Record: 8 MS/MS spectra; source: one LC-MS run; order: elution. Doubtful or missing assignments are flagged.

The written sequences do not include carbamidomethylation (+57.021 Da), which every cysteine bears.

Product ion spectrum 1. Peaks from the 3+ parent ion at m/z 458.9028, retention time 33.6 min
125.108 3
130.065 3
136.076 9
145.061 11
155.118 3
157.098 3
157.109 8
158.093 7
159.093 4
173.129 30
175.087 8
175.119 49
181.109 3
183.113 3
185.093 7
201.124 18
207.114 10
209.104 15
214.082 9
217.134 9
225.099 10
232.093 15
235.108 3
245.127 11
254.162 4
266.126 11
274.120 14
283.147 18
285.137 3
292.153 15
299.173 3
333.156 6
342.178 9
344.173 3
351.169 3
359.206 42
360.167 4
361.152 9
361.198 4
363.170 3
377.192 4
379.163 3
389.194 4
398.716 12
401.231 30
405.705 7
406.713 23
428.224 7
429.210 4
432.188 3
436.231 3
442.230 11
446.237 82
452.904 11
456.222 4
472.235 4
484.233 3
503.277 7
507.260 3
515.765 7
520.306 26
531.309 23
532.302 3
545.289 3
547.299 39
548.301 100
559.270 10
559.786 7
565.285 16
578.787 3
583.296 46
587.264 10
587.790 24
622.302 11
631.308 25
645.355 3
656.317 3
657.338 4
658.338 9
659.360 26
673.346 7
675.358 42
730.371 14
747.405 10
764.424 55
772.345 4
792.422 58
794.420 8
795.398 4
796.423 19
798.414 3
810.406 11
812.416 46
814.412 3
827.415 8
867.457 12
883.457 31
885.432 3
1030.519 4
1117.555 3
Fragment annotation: 175.119 is y1 | 377.192 is y2 | 547.299 is y4 | 675.358 is y5 | 812.416 is y6 | 406.713 is y6(2+) | 883.457 is y7 | 442.230 is y7(2+) | 1030.519 is y8 | 515.765 is y8(2+) | 1117.555 is y9 | 587.790 is y10(2+) | 631.308 is y11(2+) | 201.124 is b2 | 885.432 is b9 | 157.109 is y1-H2O | 158.093 is y1-NH3 | 360.167 is y2-NH3 | 658.338 is y5-NH3 | 795.398 is y6-NH3 | 578.787 is y10-H2O(2+) | 622.302 is y11-H2O(2+) | 183.113 is b2-H2O | 405.705 is b8-H2O(2+) | 173.129 is a2 | 452.904 is prec-H2O(3+) | 214.082 is internal SGS-H2O | 232.093 is internal SGS | 299.173 is internal QGL | 363.170 is internal GSFA | 379.163 is internal SGSF | 436.231 is internal HQGL | 484.233 is internal FAHQ | 159.093 is immonium W
Best hit: LSGSFAHQGLW[Oxidation]R, more likely than not

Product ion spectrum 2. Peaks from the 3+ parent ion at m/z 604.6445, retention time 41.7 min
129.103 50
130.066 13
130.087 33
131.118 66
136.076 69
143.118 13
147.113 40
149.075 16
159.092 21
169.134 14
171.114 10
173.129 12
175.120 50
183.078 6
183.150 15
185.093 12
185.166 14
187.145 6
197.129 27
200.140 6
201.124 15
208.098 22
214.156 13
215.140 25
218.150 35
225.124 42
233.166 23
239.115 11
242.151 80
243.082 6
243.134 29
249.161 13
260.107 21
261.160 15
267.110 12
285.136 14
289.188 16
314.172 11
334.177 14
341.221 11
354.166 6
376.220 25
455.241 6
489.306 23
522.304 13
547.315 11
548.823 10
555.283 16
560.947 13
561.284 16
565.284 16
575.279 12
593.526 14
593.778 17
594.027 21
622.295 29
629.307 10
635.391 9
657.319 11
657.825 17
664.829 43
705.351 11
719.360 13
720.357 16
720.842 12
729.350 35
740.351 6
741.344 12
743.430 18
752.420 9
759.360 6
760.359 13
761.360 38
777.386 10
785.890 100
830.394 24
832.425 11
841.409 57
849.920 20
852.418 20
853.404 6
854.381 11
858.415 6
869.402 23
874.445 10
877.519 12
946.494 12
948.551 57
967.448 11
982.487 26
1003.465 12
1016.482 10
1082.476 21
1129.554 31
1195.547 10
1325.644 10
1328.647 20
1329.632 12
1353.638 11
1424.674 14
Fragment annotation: 147.113 is y1 | 218.150 is y2 | 289.188 is y3 | 376.220 is y4 | 489.306 is y5 | 741.344 is y7 | 869.402 is y8 | 982.487 is y9 | 1129.554 is y10 | 565.284 is y10(2+) | 629.307 is y11(2+) | 1328.647 is y12 | 664.829 is y12(2+) | 729.350 is y13(2+) | 785.890 is y14(2+) | 849.920 is y15(2+) | 242.151 is b2 | 129.103 is y1-H2O | 130.087 is y1-NH3 | 200.140 is y2-H2O | 201.124 is y2-NH3 | 720.842 is y13-NH3(2+) | 777.386 is y14-NH3(2+) | 841.409 is y15-NH3(2+) | 225.124 is b2-NH3 | 214.156 is a2 | 314.172 is internal LEA
Best hit: LQLEAQFLQDDISAAK, carrying a sodium ion in place of a proton (+21.982 Da) at an undetermined site, highly likely
Protein: Filensin (BFSP1, Q12934)
Species: Homo sapiens

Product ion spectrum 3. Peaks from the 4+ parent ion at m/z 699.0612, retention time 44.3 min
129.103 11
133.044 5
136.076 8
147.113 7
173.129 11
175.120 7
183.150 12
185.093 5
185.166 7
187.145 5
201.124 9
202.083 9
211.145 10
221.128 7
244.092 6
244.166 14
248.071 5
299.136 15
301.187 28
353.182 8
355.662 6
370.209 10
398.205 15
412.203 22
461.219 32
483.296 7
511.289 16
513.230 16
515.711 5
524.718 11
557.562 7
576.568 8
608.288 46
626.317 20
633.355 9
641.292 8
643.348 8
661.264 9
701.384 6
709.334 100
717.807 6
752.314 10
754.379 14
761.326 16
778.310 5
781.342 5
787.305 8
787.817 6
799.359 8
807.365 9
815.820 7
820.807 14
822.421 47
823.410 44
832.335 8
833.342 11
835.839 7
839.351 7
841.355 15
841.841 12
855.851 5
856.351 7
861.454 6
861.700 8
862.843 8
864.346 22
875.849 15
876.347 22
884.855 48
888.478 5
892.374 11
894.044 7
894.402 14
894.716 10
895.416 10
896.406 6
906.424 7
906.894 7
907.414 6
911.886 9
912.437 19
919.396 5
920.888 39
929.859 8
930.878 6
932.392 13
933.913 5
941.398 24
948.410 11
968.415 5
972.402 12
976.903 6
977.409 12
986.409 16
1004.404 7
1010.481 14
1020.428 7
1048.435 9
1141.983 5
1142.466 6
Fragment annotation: 147.113 is y1 | 244.166 is y2 | 301.187 is y3 | 461.219 is y4 | 608.288 is y5 | 709.334 is y6 | 822.421 is y7 | 1010.481 is y9 | 661.264 is y12(2+) | 717.807 is y13(2+) | 761.326 is y14(2+) | 884.855 is y16(2+) | 941.398 is y17(2+) | 1020.428 is y19(2+) | 1141.983 is y21(2+) | 211.145 is b2 | 511.289 is b5 | 626.317 is b6 | 754.379 is b7 | 912.437 is b9 | 129.103 is y1-H2O | 752.314 is y14-H2O(2+) | 832.335 is y15-H2O(2+) | 875.849 is y16-H2O(2+) | 876.347 is y16-NH3(2+) | 932.392 is y17-H2O(2+) | 968.415 is y18-NH3(2+) | 895.416 is b9-NH3 | 183.150 is a2 | 483.296 is a5 | 173.129 is internal LS-CO | 185.093 is internal PS | 201.124 is internal LS | 202.083 is internal SN | 244.092 is internal DQ | 248.071 is internal SC | 299.136 is internal PSN | 398.205 is internal PSNV | 513.230 is internal PSNVD | 641.292 is internal PSNVDQ | 133.044 is immonium C(cam)
Best hit: LPSNVDQSALSCSLSADGMLTFCGPK plus a calcium ion in place of two protons (+37.947 Da), site not determined, highly likely
Protein: Alpha-crystallin A chain (CRYAA, P02489)
Species: Homo sapiens

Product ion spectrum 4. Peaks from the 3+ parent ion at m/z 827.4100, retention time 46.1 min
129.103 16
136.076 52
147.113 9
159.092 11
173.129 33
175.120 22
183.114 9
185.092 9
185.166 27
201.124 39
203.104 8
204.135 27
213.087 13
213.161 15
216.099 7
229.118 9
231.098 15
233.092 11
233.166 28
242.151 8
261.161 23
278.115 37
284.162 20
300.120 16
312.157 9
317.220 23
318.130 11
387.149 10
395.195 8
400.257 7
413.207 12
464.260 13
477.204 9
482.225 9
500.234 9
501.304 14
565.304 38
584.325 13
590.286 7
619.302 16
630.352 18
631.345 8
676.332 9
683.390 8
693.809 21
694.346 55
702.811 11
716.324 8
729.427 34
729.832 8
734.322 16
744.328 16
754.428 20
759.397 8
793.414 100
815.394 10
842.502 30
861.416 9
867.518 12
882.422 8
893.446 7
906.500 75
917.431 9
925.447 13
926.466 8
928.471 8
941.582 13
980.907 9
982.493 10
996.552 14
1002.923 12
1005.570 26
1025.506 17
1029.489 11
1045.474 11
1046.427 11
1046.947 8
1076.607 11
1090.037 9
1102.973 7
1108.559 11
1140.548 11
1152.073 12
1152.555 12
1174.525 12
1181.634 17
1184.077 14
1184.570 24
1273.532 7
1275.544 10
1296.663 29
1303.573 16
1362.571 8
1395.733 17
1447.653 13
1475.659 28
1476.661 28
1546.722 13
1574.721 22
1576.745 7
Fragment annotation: nothing assigned
Best hit: unassigned

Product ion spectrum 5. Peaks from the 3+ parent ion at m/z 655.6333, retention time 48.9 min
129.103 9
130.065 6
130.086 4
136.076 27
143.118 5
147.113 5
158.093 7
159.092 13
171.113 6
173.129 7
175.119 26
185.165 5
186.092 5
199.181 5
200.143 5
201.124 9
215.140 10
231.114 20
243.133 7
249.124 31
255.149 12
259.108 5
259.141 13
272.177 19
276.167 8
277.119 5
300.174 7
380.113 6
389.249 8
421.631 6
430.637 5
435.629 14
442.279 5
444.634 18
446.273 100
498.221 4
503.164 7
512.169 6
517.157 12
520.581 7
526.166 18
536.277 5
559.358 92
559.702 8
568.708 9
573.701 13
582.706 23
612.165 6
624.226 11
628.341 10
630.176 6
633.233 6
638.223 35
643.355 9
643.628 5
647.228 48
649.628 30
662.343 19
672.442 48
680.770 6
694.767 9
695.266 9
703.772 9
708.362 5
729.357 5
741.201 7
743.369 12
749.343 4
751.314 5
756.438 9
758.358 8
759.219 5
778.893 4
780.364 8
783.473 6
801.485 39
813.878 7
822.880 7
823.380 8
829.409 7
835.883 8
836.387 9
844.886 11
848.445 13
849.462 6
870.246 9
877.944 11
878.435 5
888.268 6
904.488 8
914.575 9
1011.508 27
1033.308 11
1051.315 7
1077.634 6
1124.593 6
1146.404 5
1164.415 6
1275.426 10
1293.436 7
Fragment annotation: 175.119 is y1 | 276.167 is y2 | 389.249 is y3 | 446.273 is y4 | 559.358 is y5 | 672.442 is y6 | 801.485 is y7 | 914.575 is y8 | 1077.634 is y9 | 844.886 is y14(2+) | 277.119 is b2 | 630.176 is b5 | 759.219 is b6 | 888.268 is b7 | 1051.315 is b8 | 1164.415 is b9 | 1293.436 is b10 | 158.093 is y1-NH3 | 259.141 is y2-NH3 | 783.473 is y7-H2O | 835.883 is y14-H2O(2+) | 836.387 is y14-NH3(2+) | 259.108 is b2-H2O | 612.165 is b5-H2O | 741.201 is b6-H2O | 870.246 is b7-H2O | 1033.308 is b8-H2O | 1146.404 is b9-H2O | 1275.426 is b10-H2O | 249.124 is a2 | 649.628 is prec-H2O(3+) | 143.118 is internal LG-CO | 171.113 is internal LG | 215.140 is internal IT | 243.133 is internal LE | 136.076 is immonium Y
Best hit: EFEGEEEYLEILGITR with a calcium ion in place of two protons (+37.947 Da); the site is not settled, highly likely
Protein: Limbic system-associated membrane protein (LSAMP, Q13449)
Species: Homo sapiens

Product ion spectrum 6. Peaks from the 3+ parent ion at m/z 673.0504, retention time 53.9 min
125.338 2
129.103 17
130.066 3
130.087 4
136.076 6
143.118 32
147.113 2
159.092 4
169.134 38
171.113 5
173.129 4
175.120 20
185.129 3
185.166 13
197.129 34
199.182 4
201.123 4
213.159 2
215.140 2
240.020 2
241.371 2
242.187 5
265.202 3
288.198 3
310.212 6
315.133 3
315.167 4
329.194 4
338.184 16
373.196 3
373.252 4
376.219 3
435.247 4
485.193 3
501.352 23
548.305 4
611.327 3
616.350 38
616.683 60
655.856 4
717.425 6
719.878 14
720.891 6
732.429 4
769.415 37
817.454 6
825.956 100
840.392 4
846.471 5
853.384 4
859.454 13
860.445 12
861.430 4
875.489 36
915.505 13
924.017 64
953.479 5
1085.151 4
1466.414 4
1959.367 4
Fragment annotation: 175.120 is y1 | 373.252 is y3 | 501.352 is y4 | 717.425 is y6 | 846.471 is y7 | 719.878 is y12(2+) | 769.415 is y13(2+) | 825.956 is y14(2+) | 875.489 is y15(2+) | 924.017 is y16(2+) | 616.350 is y16(3+) | 171.113 is b2 | 143.118 is a2 | 169.134 is internal PV-CO | 185.166 is internal VL-CO | 197.129 is internal PV | 213.159 is internal VL | 310.212 is internal LPV | 616.683 is y16(3+) iso1
Best hit: GLPVLVELLQSETDKVVR with a sodium ion in place of a proton (+21.982 Da) (unlocalised), highly likely
Protein: Splicing regulator ARVCF (ARVCF, O00192)
Species: Homo sapiens

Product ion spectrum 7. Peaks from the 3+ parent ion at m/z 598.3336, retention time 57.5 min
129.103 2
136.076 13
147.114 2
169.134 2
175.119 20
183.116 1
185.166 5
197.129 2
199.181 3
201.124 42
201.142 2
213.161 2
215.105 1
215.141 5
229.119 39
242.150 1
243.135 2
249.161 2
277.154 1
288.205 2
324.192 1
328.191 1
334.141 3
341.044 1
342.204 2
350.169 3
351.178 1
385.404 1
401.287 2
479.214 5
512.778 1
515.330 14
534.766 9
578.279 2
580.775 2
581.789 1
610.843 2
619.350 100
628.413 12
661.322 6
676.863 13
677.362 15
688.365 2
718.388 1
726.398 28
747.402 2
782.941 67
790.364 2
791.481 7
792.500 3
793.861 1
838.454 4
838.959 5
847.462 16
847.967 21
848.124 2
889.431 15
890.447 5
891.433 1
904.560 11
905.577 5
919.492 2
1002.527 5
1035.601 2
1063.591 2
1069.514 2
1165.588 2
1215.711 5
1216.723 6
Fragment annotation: 175.119 is y1 | 288.205 is y2 | 401.287 is y3 | 515.330 is y4 | 628.413 is y5 | 791.481 is y6 | 904.560 is y7 | 1215.711 is y10 | 676.863 is y11(2+) | 726.398 is y12(2+) | 782.941 is y13(2+) | 847.462 is y14(2+) | 229.119 is b2 | 342.204 is b3 | 578.279 is b5 | 889.431 is b8 | 1165.588 is b10 | 838.454 is y14-H2O(2+) | 838.959 is y14-NH3(2+) | 324.192 is b3-H2O | 201.124 is a2 | 169.134 is internal PV-CO | 185.166 is internal IV-CO | 197.129 is internal PV | 213.161 is internal IV | 215.105 is internal VD | 215.141 is internal EI-CO | 243.135 is internal EI | 249.161 is internal IY-CO | 277.154 is internal IY | 334.141 is internal VD[Cation:Na]P | 350.169 is internal IVD[Cation:Na] | 479.214 is internal EIVD[Cation:Na] | 136.076 is immonium Y | 677.362 is y11(2+) iso1 | 847.967 is y14(2+) iso1 | 1216.723 is y10 iso1
Best hit: VEIVDPVDIYLNLLR, carrying a sodium ion in place of a proton (+21.982 Da) at an undetermined site, highly likely
Protein: Phosphoglucomutase-like protein 5 (PGM5, Q15124)
Species: Homo sapiens

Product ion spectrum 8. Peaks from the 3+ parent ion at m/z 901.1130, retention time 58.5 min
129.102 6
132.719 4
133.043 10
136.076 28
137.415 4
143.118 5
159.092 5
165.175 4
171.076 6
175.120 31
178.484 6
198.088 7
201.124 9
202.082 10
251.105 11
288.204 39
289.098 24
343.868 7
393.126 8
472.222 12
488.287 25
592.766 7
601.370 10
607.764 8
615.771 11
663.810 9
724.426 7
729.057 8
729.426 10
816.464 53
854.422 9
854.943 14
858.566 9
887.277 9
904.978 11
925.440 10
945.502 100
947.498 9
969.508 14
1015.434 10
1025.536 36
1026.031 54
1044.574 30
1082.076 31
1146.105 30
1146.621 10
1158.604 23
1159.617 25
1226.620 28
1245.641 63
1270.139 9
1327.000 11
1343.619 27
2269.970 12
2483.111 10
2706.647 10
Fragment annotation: nothing assigned
Best hit: unassigned

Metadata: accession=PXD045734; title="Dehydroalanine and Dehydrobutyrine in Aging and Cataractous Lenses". The sample was sourced from Homo sapiens. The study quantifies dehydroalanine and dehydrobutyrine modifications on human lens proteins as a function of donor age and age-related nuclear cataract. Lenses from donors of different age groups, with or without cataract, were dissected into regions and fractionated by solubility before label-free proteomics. Conditions of this sample: material: lens fiber cells; extract: urea-insoluble fraction. Proteolysis: trypsin. The fragmentation method was HCD, and the measurements were made on Q Exactive.